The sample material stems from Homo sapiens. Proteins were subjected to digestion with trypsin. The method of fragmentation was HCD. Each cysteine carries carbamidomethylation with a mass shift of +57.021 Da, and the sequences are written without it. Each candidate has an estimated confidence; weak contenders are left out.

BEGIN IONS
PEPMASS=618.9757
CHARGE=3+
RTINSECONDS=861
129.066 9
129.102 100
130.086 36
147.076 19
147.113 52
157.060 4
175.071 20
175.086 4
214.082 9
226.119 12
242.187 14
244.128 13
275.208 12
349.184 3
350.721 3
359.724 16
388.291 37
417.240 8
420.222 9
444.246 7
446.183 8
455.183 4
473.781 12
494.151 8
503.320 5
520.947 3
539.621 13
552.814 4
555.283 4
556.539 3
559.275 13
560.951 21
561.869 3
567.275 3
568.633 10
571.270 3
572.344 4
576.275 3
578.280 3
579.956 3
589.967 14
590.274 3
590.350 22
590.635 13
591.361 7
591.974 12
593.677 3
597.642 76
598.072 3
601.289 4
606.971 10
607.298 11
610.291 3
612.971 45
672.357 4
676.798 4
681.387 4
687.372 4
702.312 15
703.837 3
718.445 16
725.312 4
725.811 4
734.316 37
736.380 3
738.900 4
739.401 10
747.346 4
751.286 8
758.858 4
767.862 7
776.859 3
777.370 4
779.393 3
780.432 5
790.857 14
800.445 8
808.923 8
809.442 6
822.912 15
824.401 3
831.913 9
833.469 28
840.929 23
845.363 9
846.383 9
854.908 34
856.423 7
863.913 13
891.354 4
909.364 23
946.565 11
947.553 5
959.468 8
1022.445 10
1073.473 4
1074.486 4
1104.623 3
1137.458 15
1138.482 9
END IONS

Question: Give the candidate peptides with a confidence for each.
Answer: SSGM(ox)DKESALDKSDLKK, probability 0.99

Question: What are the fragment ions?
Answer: y1-H2O at 129.102; p-CH4SO+++ at 597.642; y1 at 147.113; p-H2O+++ at 612.971; y3 at 388.291; b14++ at 734.316; y1-NH3 at 130.086; b16++ at 854.908; y7 at 833.469; b9 at 909.364; y15++ at 840.929; y5 at 590.350; y15+++ at 560.951; b2 at 175.071; a2 at 147.076; y6 at 718.445; y6++ at 359.724; b11 at 1137.458; b15++ at 790.857; y16+++ at 589.967; int LK at 242.187; int DK at 244.128; y8++ at 473.781; y2 at 275.208; y8 at 946.565; b10 at 1022.445; b9-CH4SO at 845.363; b3-H2O at 214.082; b16-NH3++ at 846.383; y15-H2O++ at 831.913; b5 at 494.151; y7++ at 417.240; b7 at 751.286; b9-H2O++ at 446.183; y15-CH4SO++ at 808.923; int LDKS at 444.246; y4 at 503.320; b2-H2O at 157.060; b11-CH4SO at 1073.473; y5-H2O at 572.344; b13++ at 676.798; y12++ at 681.387; b14-NH3++ at 725.811; b9++ at 455.183; b9-H2O at 891.354; y10++ at 552.814; b14-H2O++ at 725.312; y13++ at 738.900; y6-H2O++ at 350.721; y10 at 1104.623